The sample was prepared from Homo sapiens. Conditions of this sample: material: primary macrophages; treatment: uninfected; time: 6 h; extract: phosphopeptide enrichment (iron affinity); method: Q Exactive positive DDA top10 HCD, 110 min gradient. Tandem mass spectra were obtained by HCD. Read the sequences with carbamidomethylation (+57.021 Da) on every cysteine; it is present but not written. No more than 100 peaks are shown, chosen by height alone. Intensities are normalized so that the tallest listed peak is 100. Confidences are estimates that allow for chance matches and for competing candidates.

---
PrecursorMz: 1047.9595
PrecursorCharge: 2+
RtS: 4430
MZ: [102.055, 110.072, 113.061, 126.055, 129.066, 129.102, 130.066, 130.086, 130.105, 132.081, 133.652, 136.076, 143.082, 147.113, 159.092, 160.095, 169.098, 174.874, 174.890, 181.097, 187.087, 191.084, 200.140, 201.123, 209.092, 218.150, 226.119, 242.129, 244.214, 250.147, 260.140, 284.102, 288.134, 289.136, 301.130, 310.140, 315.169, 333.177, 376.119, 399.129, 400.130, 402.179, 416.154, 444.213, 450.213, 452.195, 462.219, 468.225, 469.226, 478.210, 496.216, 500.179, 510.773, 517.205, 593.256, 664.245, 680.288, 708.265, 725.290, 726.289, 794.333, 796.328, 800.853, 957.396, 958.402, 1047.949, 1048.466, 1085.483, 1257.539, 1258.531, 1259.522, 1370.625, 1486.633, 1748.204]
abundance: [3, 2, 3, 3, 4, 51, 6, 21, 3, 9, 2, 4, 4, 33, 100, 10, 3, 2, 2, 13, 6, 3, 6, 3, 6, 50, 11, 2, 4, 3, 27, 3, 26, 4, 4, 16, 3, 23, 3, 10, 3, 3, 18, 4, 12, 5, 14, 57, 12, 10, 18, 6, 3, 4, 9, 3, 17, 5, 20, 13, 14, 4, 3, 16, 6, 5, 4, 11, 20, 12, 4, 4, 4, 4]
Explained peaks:
147.11  y1 +K
218.15  y2 +A
333.18  y3 +D
462.22  y4 +E
593.26  y5 +M
680.29  y6 +S
794.33  y7 +N
957.40  y8 +Y
1085.48  y9 +K
1257.54  y11 +GD
1370.63  y12 +L
209.09  b2 +[-17.0265]-QP
310.14  b3 +T
496.22  b4 +W
725.29  b6 +ND
129.10  y1-H2O
130.09  y1-NH3
200.14  y2-H2O
201.12  y2-NH3
315.17  y3-H2O
444.21  y4-H2O
191.08  b2-H2O
478.21  b4-H2O
708.27  b6-NH3
181.10  a2
468.23  a4
1047.95  p++
260.14  int. TW-CO
288.13  int. TW
301.13  int. WN
376.12  int. MED
402.18  int. TWN
416.15  int. WND
517.21  int. TWND
102.06  E immonium
136.08  Y immonium
159.09  W immonium
130.11  y1-H2O M+1
160.10  W immonium M+1
289.14  int. TW M+1
469.23  a4 M+1
726.29  b6 M+1
958.40  y8 M+1
Call: [-17.0265]-QPTWNDLGDKYNSMEDAK
Probability correct: 99%
Chemical formula: C90H131N23O33S
Calculated mass: 2093.9000 Da
Mass error: +2.1 ppm
Precursor neutral mass: 2093.904 Da
Order not fixed by the main ion series: Q1-P2, N5-D6, G8-D9